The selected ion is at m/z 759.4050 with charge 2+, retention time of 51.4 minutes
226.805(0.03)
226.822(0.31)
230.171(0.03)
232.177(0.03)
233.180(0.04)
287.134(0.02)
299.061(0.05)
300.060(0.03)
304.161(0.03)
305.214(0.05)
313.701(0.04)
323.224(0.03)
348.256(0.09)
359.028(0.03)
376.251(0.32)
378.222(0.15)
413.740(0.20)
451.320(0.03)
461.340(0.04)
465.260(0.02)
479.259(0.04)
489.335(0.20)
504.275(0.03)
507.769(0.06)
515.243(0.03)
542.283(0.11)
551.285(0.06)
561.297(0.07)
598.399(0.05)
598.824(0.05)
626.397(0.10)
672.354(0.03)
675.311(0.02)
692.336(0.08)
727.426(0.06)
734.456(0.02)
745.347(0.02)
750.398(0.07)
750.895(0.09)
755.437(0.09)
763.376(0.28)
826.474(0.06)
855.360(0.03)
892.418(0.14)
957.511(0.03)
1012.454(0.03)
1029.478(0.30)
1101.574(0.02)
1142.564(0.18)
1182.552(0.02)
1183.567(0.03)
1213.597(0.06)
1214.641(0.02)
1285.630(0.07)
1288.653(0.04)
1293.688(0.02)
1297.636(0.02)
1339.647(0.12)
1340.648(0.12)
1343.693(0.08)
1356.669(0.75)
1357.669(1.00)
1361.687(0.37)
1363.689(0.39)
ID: [TMTpro]-AIHEAMGSLER (prob. 0.99)
PTMs: a TMTpro tag on the N-terminus
Monoisotopic mass: 1516.7993 Da
Error: -2.5 ppm
Explained intensity: 44%
Cleavages seen: 10 of 10
Source protein: Methyl-accepting chemotaxis protein (Bd3092, Q6MIQ9)
Neutral mass: 1516.795 Da
Order taken from the database: none
Ion assignments:
226.805(0.03) none
226.822(0.31) none
230.171(0.03) none
232.177(0.03) none
233.180(0.04) none
287.134(0.02) y2-NH3
299.061(0.05) none
300.060(0.03) none
304.161(0.03) y2
305.214(0.05) cleaved tag
313.701(0.04) none
323.224(0.03) none
348.256(0.09) a1
359.028(0.03) none
376.251(0.32) b1
378.222(0.15) none
413.740(0.20) b5(2+)
451.320(0.03) none
461.340(0.04) a2
465.260(0.02) none
479.259(0.04) b6(2+)
489.335(0.20) b2
504.275(0.03) y4
507.769(0.06) b7(2+)
515.243(0.03) y9(2+)
542.283(0.11) b8-H2O(2+)
551.285(0.06) b8(2+)
561.297(0.07) y5
598.399(0.05) a3
598.824(0.05) b9-H2O(2+)
626.397(0.10) b3
672.354(0.03) b10(2+)
675.311(0.02) y6-NH3
692.336(0.08) y6
727.426(0.06) none
734.456(0.02) none
745.347(0.02) none
750.398(0.07) p-H2O(2+)
750.895(0.09) p-NH3(2+)
755.437(0.09) b4
763.376(0.28) y7
826.474(0.06) b5
855.360(0.03) none
892.418(0.14) y8
957.511(0.03) b6
1012.454(0.03) y9-NH3
1029.478(0.30) y9
1101.574(0.02) b8
1142.564(0.18) y10
1182.552(0.02) none
1183.567(0.03) none
1213.597(0.06) none
1214.641(0.02) b9
1285.630(0.07) none
1288.653(0.04) none
1293.688(0.02) none
1297.636(0.02) none
1339.647(0.12) none
1340.648(0.12) none
1343.693(0.08) b10
1356.669(0.75) none
1357.669(1.00) none
1361.687(0.37) none
1363.689(0.39) none

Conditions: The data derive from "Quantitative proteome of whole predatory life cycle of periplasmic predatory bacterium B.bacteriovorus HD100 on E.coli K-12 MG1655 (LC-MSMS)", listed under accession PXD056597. The sample originates from Bdellovibrio bacteriovorus HD100. Sample details: strain: HD100 and K-12 MG1655; material: cell pellet; genotype: wild type; medium: Ca/HEPES buffer. The proteins were cleaved with trypsin. Tandem mass spectra were obtained on Orbitrap Fusion Lumos.